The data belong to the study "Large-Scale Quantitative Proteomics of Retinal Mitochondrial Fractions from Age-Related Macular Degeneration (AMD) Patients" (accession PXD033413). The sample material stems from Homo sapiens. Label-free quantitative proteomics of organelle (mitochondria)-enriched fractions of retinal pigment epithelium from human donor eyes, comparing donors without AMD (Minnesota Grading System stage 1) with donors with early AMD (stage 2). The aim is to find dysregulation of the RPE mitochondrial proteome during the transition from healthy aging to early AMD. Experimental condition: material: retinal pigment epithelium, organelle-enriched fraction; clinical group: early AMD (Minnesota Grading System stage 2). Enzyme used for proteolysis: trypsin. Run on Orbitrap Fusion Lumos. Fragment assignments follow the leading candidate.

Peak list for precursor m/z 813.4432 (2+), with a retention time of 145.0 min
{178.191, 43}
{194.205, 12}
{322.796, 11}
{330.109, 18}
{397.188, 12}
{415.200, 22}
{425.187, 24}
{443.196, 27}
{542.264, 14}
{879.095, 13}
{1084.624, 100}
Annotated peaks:
ion	m/z
b3	330.109
a4	415.200
b4-H2O	425.187
b4	443.196
b5	542.264
y10	1084.624
Proposed peptide: C(pyrocam)VSLVPGVTLDLIEK
Match confidence: low
Neutral mass: 1624.872 Da